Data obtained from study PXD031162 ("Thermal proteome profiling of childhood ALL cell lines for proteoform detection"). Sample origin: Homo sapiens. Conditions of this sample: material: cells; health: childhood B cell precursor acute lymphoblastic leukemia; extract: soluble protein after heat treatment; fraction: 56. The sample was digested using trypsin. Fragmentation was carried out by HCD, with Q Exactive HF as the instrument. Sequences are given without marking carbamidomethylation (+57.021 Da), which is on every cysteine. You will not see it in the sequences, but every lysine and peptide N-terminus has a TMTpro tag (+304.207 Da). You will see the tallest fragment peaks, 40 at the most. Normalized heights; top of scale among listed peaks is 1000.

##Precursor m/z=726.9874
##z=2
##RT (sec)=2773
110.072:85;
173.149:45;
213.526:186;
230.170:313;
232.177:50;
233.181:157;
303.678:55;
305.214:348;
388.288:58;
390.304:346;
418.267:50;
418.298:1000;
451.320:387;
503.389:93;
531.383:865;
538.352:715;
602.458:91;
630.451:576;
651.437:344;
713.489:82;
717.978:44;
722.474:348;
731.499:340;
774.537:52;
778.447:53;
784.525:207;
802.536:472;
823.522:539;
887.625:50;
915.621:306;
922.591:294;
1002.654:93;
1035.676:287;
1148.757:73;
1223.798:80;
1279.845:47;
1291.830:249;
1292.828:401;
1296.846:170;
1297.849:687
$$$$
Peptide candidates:
1) LLVTAISK	99%
Mods: only the fixed ones
Formula: C55[13C]14H123N11[15N]4O17
Calculated mass: 1451.9572 Da
Intensity explained: 74%
Backbone bonds with an ion: 7 of 7
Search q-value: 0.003
Protein match: ATP-dependent RNA helicase DHX15 (DHX15, O43143)
Order taken from the database: none
Fragment assignments: {"305.214": "whole tag", "390.304": "a(1)+", "418.298": "b(1)+", "451.320": "y(1)+", "503.389": "a(2)+", "531.383": "b(2)+", "538.352": "y(2)+", "602.458": "a(3)+", "630.451": "b(3)+", "651.437": "y(3)+", "713.489": "b(4)-H2O+", "717.978": "precursor-H2O++", "722.474": "y(4)+", "731.499": "b(4)+", "774.537": "a(5)+", "784.525": "b(5)-H2O+", "802.536": "b(5)+", "823.522": "y(5)+", "887.625": "a(6)+", "915.621": "b(6)+", "922.591": "y(6)+", "1002.654": "b(7)+", "1035.676": "y(7)+"}